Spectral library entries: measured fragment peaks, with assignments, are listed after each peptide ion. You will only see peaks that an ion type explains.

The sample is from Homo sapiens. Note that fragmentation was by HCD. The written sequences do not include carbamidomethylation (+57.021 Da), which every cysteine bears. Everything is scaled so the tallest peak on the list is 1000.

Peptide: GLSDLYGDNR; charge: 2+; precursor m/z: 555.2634
ion 136.0757: 60 [immonium Y]
ion 143.1181: 653 [a2]
ion 171.1127: 306 [b2]
ion 175.1187: 157 [y1]
ion 201.1227: 46 [internal LS]
ion 203.0647: 37 [internal SD]
ion 258.1444: 61 [b3]
ion 289.1622: 459 [y2]
ion 316.1486: 65 [internal LSD]
ion 355.1619: 167 [b4-H2O]
ion 373.1737: 80 [b4]
ion 458.2632: 59 [a5]
ion 461.2100: 620 [y4]
ion 468.2488: 48 [b5-H2O]
ion 486.2574: 181 [b5]
ion 624.2732: 1000 [y5]
ion 737.3626: 242 [y6]
ion 852.3868: 176 [y7]
ion 939.4176: 284 [y8]
Match confidence: almost certain, 99%

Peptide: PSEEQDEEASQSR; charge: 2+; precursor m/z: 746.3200
ion 175.1202: 459 [y1]
ion 185.0927: 266 [b2]
ion 217.0833: 110 [internal SE]
ion 262.1516: 291 [y2]
ion 296.1259: 127 [b3-H2O]
ion 314.1360: 99 [b3]
ion 460.2169: 111 [y4-NH3]
ion 477.2452: 742 [y4]
ion 548.2813: 1000 [y5]
ion 659.3100: 153 [y6-H2O]
ion 677.3278: 628 [y6]
ion 806.3697: 866 [y7]
ion 921.3969: 768 [y8]
ion 1032.4268: 110 [y9-NH3]
ion 1178.4886: 126 [y10]
ion 1179.4880: 150 [y10 iso1]
ion 1376.5591: 108 [y12-H2O]
ion 1394.5907: 203 [y12]
Match confidence: highly likely, 90%

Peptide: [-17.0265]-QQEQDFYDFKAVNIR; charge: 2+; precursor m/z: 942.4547
ion 120.0810: 135 [immonium F]
ion 136.0761: 167 [immonium Y]
ion 175.1196: 369 [y1]
ion 212.1037: 146 [a2]
ion 240.0986: 1000 [b2]
ion 244.0933: 219 [internal QD]
ion 258.1092: 225 [internal QE]
ion 288.2041: 148 [y2]
ion 352.1148: 140 [b3-NH3]
ion 355.1258: 254 [internal EQD-H2O]
ion 369.1416: 535 [b3]
ion 373.1364: 234 [internal EQD]
ion 385.2199: 98 [y3-NH3]
ion 386.1685: 144 [internal QEQ]
ion 402.2469: 353 [y3]
ion 426.1662: 196 [internal DFY]
ion 497.2003: 145 [b4]
ion 501.3155: 395 [y4]
ion 572.3527: 842 [y5]
ion 594.2190: 106 [b5-H2O]
ion 595.1994: 210 [b5-NH3]
ion 612.2277: 654 [b5]
ion 700.4481: 483 [y6]
ion 759.2965: 103 [b6]
ion 847.5166: 907 [y7]
ion 962.5441: 839 [y8]
ion 1125.6080: 686 [y9]
ion 1272.6758: 399 [y10]
ion 1387.7050: 448 [y11]
ion 1498.7407: 110 [y12-NH3]
Match confidence: almost certain, 99%

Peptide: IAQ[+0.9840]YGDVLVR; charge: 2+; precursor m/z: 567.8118
ion 136.0761: 195 [immonium Y]
ion 157.1340: 725 [a2]
ion 173.0925: 76 [internal AQ[+0.9840]-CO]
ion 175.1194: 363 [y1]
ion 185.1290: 815 [b2]
ion 201.0876: 140 [internal AQ[+0.9840]]
ion 213.1601: 64 [internal VL]
ion 257.1615: 50 [y2-NH3]
ion 272.1250: 49 [internal GDV]
ion 274.1880: 141 [y2]
ion 286.1768: 47 [a3]
ion 314.1714: 194 [b3]
ion 336.1200: 60 [internal YGD]
ion 370.2451: 76 [y3-NH3]
ion 385.2076: 68 [internal GDVL]
ion 387.2720: 225 [y3]
ion 435.1890: 43 [internal YGDV]
ion 486.3406: 783 [y4]
ion 601.3679: 195 [y5]
ion 658.3895: 878 [y6]
ion 821.4532: 987 [y7]
ion 932.4864: 171 [y8-H2O]
ion 950.4959: 1000 [y8]
ion 1021.5331: 829 [y9]
Match confidence: almost certain, 99%

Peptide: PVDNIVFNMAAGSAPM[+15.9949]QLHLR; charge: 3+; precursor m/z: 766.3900
ion 104.0532: 524 [immonium M]
ion 110.0716: 263 [immonium H]
ion 120.0810: 720 [immonium F]
ion 169.1335: 566 [a2]
ion 175.1188: 276 [y1]
ion 197.1284: 249 [b2]
ion 262.1186: 302 [internal FN]
ion 288.2029: 163 [y2]
ion 312.1549: 229 [b3]
ion 343.1609: 159 [internal DNI]
ion 423.7507: 195 [y7-CH4SO 2+]
ion 425.2613: 263 [y3]
ion 426.1981: 381 [b4]
ion 455.7496: 814 [y7 2+]
ion 511.2881: 218 [a5]
ion 539.2822: 471 [b5]
ion 638.3517: 413 [b6]
ion 785.4199: 161 [b7]
ion 846.4948: 740 [y7-CH4SO]
ion 882.4367: 205 [b8-NH3]
ion 899.4623: 518 [b8]
ion 910.4932: 1000 [y7]
ion 981.5323: 207 [y8]
ion 1030.5028: 166 [b9]
ion 1061.5863: 288 [y10-CH4SO]
ion 1125.5850: 408 [y10]
ion 1132.6232: 288 [y11-CH4SO]
ion 1196.6207: 353 [y11]
Match confidence: almost certain, 99%